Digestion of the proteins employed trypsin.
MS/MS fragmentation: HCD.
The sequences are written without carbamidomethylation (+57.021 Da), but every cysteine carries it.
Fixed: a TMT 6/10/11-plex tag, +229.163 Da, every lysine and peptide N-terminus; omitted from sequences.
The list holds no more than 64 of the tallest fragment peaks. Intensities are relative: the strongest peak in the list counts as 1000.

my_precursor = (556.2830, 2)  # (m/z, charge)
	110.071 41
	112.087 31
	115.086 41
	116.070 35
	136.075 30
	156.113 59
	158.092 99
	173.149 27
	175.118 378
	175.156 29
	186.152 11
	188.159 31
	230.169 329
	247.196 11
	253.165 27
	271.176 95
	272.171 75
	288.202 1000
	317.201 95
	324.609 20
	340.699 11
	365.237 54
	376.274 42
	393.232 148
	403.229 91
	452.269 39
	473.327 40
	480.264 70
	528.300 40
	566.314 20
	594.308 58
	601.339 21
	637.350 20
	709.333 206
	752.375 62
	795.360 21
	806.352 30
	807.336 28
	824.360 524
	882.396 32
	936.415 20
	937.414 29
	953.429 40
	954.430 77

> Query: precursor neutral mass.
1110.551 Da, obtained as 2 × (m/z − 1.00728).

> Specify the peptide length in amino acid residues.
It has 7 residues.

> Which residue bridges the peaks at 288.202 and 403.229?
Between the peaks lies a gap of 115.027, matching aspartate (D), for which the residue mass is 115.027.

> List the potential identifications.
{"SYNDDLR": "high, 99%"}

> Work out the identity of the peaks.
- y1, 175.118
- y2, 288.202
- y3, 403.229
- y6, 795.360
- b1, 317.201
- b2, 480.264
- b3, 594.308
- b4, 709.333
- b5, 824.360
- y1-17, 158.092
- y2-17, 271.176
- b5-18, 806.352
- b5-17, 807.336
- a2, 452.269
- a3, 566.314
- Imm-R-17, 112.087
- Imm-Y, 136.075
- intact tag, 230.169

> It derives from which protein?
SSD domain-containing protein (CHLRE_12g496350v5, A0A2K3D3I8), residues 808 to 814.

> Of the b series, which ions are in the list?
b1, b2, b3, b4 and b5.